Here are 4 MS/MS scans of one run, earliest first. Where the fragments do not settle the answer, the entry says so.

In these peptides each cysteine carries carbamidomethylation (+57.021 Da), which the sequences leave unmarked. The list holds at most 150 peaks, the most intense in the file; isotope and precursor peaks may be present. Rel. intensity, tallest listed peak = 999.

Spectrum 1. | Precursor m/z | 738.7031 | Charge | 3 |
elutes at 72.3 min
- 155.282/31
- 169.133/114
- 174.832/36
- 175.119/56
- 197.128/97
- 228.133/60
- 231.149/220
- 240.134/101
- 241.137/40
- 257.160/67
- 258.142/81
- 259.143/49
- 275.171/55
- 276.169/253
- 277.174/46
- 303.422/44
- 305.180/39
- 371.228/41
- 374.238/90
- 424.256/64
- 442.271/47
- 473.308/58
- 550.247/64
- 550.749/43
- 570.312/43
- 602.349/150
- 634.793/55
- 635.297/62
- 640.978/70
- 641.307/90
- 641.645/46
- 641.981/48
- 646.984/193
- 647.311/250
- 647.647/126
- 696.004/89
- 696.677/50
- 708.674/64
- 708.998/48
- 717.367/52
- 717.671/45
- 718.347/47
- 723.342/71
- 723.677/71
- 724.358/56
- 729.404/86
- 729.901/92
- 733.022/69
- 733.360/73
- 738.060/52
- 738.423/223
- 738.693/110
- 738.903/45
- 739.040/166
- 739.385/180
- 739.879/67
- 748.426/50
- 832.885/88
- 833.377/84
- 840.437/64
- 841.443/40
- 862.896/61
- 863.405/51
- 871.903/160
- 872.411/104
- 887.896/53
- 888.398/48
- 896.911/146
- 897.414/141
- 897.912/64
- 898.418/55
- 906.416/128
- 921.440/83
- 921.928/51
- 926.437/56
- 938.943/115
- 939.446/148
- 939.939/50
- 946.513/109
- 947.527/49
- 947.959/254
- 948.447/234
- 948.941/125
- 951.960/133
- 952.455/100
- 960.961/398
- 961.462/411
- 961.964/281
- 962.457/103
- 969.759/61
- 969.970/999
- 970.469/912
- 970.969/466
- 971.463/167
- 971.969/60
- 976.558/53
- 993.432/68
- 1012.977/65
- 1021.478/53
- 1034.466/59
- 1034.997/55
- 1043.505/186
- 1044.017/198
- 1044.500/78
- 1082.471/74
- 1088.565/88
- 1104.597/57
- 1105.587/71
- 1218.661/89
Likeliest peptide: KFPVLNTSIDDKTDEVVQK, carrying a calcium ion in place of two protons (+37.947 Da) at an undetermined site
Chance of being right: 0.90
Identified fragments: 169.133 -> int PV-CO, 197.128 -> int PV, 228.133 -> b4-NH3²⁺, 257.160 -> y2-H2O, 258.142 -> y2-NH3, 275.171 -> y2, 276.169 -> b2, 277.174 -> b2 M+1, 374.238 -> y3, 424.256 -> int PVLN, 473.308 -> y4, 550.247 -> y9²⁺, 550.749 -> y9²⁺ M+1, 602.349 -> y5, 634.793 -> b11²⁺, 635.297 -> b11²⁺ M+1, 646.984 -> y17³⁺, 696.004 -> y18³⁺, 717.367 -> y6, 733.022 -> p-NH3³⁺, 733.360 -> p-NH3³⁺ M+1, 871.903 -> y15²⁺, 872.411 -> y15²⁺ M+1, 921.440 -> y16²⁺, 946.513 -> y8, 960.961 -> y17-H2O²⁺, 961.462 -> y17-H2O²⁺ M+1, 961.964 -> y17-H2O²⁺ M+2, 962.457 -> y17-H2O²⁺ M+3, 969.970 -> y17²⁺, 970.469 -> y17²⁺ M+1, 970.969 -> y17²⁺ M+2, 971.463 -> y17²⁺ M+3, 1034.997 -> y18-NH3²⁺, 1043.505 -> y18²⁺, 1082.471 -> y9-NH3

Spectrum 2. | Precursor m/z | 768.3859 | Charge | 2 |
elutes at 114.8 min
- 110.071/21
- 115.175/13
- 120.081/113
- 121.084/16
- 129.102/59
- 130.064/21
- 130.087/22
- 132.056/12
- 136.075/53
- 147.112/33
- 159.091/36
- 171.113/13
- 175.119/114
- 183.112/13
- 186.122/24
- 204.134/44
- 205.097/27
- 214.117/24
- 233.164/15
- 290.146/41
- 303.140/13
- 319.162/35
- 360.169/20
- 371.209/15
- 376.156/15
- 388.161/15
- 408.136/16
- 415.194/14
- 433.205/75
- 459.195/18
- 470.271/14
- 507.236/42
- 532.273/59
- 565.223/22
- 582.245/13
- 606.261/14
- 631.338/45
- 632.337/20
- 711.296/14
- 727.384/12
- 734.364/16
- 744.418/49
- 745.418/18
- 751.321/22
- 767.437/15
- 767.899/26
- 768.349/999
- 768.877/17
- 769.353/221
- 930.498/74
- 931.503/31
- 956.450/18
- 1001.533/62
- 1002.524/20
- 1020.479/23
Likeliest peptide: FGSGWAWLVVNN[Deamidated]GK
Chance of being right: 0.99
Identified fragments: 120.081 -> immonium F, 121.084 -> immonium F M+1, 129.102 -> y1-H2O, 130.087 -> y1-NH3, 147.112 -> y1, 159.091 -> immonium W, 186.122 -> y2-H2O, 204.134 -> y2, 205.097 -> b2, 214.117 -> int VN, 319.162 -> y3, 371.209 -> int AWL, 388.161 -> int GSGW, 415.194 -> y4-H2O, 433.205 -> y4, 532.273 -> y5, 606.261 -> b6, 631.338 -> y6, 632.337 -> y6 M+1, 727.384 -> y7-NH3, 744.418 -> y7, 745.418 -> y7 M+1, 930.498 -> y8, 931.503 -> y8 M+1, 1001.533 -> y9

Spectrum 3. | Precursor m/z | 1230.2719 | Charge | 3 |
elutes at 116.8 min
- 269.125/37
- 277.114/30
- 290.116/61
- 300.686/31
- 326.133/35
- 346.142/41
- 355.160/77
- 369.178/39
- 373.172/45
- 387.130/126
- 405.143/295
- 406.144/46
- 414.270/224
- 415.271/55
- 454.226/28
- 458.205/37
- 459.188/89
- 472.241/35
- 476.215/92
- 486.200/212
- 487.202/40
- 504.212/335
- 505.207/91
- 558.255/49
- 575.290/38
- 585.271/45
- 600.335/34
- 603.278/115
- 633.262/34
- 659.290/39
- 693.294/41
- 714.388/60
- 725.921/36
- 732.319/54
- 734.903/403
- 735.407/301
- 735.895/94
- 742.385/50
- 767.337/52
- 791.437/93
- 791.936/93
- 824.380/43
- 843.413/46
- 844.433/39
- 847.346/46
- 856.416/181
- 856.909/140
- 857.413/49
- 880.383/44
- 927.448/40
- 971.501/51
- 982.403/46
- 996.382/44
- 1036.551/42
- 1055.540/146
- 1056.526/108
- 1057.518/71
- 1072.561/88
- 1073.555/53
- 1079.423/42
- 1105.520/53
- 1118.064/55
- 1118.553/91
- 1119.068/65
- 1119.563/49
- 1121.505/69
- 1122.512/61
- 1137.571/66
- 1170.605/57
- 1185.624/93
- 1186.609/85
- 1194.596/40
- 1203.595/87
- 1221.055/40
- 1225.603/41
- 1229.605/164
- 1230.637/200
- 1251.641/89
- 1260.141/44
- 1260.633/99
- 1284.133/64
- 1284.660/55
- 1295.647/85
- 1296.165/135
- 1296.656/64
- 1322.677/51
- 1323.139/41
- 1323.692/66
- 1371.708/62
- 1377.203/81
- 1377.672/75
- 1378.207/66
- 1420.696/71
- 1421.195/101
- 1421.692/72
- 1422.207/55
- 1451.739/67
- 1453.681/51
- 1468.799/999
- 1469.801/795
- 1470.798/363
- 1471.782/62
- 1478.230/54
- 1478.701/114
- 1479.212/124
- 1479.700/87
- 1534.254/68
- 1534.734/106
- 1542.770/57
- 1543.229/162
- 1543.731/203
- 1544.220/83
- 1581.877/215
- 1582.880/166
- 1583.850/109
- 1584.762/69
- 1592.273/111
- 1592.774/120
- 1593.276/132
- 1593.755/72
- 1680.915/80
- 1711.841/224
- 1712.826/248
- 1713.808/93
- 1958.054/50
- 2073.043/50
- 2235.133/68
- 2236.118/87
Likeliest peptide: SAMDVVEDSYANGIYDEFVIPSVITKENGEPVAK with an M+2 precursor
Chance of being right: 0.95
Identified fragments: 290.116 -> b3, 346.142 -> int MDV, 387.130 -> b4-H2O, 405.143 -> b4, 406.144 -> b4 M+1, 414.270 -> y4, 415.271 -> y4 M+1, 476.215 -> a5, 486.200 -> b5-H2O, 487.202 -> b5-H2O M+1, 504.212 -> b5, 585.271 -> b6-H2O, 600.335 -> y6, 603.278 -> b6, 714.388 -> y7, 732.319 -> b7, 734.903 -> y14²⁺, 735.407 -> y14²⁺ M+1, 791.437 -> y15²⁺, 791.936 -> y15²⁺ M+1, 843.413 -> y8, 847.346 -> b8, 971.501 -> y9, 1036.551 -> y19²⁺, 1055.540 -> y10-NH3, 1072.561 -> y10, 1073.555 -> y10 M+1, 1079.423 -> b10-H2O, 1118.064 -> y20²⁺, 1185.624 -> y11, 1251.641 -> y23-NH3²⁺, 1260.141 -> y23²⁺, 1260.633 -> y23²⁺ M+1, 1377.203 -> y25²⁺, 1420.696 -> y26²⁺, 1421.195 -> y26²⁺ M+1, 1421.692 -> y26²⁺ M+2, 1468.799 -> y14, 1469.801 -> y14 M+1, 1470.798 -> y14 M+2, 1478.230 -> y27²⁺, 1478.701 -> b27-NH3²⁺, 1479.212 -> b27-NH3²⁺ M+1, 1534.254 -> y28-NH3²⁺, 1542.770 -> y28²⁺, 1581.877 -> y15, 1582.880 -> y15 M+1, 1592.273 -> y29²⁺, 1592.774 -> y29²⁺ M+1, 1593.276 -> y29²⁺ M+2, 2235.133 -> y20, 2236.118 -> y20 M+1

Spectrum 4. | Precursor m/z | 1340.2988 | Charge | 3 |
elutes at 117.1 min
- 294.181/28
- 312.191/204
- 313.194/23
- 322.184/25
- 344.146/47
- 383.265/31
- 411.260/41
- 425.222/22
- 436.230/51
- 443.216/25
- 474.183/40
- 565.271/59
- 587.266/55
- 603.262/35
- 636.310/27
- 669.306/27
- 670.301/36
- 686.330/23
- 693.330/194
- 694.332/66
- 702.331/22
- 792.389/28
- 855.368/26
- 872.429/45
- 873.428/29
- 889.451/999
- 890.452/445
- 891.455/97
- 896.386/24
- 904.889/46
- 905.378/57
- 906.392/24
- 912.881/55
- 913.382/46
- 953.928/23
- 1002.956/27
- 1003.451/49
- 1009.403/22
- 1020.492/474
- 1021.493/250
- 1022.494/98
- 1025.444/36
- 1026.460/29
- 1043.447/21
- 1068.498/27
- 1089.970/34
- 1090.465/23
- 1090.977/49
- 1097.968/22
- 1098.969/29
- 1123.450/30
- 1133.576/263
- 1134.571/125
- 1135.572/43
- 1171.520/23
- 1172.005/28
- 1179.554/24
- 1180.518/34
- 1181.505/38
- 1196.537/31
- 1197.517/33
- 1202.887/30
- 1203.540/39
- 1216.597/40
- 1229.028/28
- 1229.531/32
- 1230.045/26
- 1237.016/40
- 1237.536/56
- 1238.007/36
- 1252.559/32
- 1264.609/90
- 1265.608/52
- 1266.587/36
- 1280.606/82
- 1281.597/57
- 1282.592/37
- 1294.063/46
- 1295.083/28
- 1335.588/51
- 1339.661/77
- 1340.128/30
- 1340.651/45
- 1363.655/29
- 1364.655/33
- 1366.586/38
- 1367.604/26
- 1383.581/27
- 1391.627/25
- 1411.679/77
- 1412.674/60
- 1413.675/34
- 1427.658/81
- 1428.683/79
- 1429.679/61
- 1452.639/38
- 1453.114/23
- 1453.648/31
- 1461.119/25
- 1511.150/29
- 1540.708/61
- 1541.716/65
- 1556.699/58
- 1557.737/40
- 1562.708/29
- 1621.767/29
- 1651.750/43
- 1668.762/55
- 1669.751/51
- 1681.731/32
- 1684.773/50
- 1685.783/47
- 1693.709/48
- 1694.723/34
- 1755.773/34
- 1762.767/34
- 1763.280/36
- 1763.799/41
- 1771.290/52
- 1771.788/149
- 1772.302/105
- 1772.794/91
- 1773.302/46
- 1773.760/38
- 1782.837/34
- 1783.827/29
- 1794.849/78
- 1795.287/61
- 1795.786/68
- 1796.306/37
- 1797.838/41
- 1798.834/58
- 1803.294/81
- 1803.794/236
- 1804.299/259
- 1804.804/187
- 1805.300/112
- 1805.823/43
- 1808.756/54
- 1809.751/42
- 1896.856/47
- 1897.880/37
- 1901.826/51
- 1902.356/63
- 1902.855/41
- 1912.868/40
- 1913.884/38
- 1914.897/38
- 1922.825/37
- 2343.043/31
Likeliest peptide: TLPVPMMNIVN[Deamidated]GGEHADNNVDIQEFM[Oxidation]IMPVGAENFR with an M+2 precursor
Chance of being right: 0.55
Lower-ranked matches: TLPVPMMNIVNGGEHADNN[Deamidated]VDIQEFM[Oxidation]IMPVGAENFR with an M+2 precursor 0.10; TLPVPMMNIVNGGEHADN[Deamidated]NVDIQEFM[Oxidation]IMPVGAENFR with an M+2 precursor 0.05; TLPVPMMN[Deamidated]IVNGGEHADNNVDIQEFM[Oxidation]IMPVGAENFR with an M+2 precursor 0.05
Identified fragments (best match): 294.181 -> b3-H2O, 312.191 -> b3, 313.194 -> b3 M+1, 322.184 -> y2, 383.265 -> a4, 411.260 -> b4, 425.222 -> int PVPM, 436.230 -> y3, 474.183 -> int PMMN, 565.271 -> y4, 587.266 -> int PMMNI, 636.310 -> y5, 670.301 -> int PVPMMN, 686.330 -> int PMMNIV, 693.330 -> y6, 694.332 -> y6 M+1, 792.389 -> y7, 872.429 -> y8-NH3, 873.428 -> y8-NH3 M+1, 889.451 -> y8, 890.452 -> y8 M+1, 891.455 -> y8 M+2, 1003.451 -> b19²⁺, 1020.492 -> y9, 1021.493 -> y9 M+1, 1022.494 -> y9 M+2, 1133.576 -> y10, 1134.571 -> y10 M+1, 1135.572 -> y10 M+2, 1280.606 -> y11, 1366.586 -> y24-NH3²⁺, 1427.658 -> y12, 1452.639 -> y26-NH3²⁺, 1461.119 -> y26²⁺, 1556.699 -> y13, 1684.773 -> y14, 1685.783 -> y14 M+1, 1782.837 -> b33-NH3²⁺, 1795.287 -> y32-NH3²⁺, 1795.786 -> y32-NH3²⁺ M+1, 1797.838 -> y15, 1798.834 -> y15 M+1, 1803.794 -> y32²⁺, 1804.299 -> y32²⁺ M+1, 1804.804 -> y32²⁺ M+2, 1805.300 -> y32²⁺ M+3, 1901.826 -> y34²⁺, 1912.868 -> y16, 1913.884 -> y16 M+1, 1914.897 -> y16 M+2

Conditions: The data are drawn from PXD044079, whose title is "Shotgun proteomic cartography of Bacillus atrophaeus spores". Sample from Bacillus atrophaeus ATCC 9372. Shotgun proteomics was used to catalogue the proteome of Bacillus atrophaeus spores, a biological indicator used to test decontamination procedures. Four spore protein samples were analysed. Sample conditions: strain: ATCC 9372; material: spores; extract: SDS-PAGE single band, trypsin digest. Protein digestion was performed with trypsin. Instrument used: Q Exactive HF.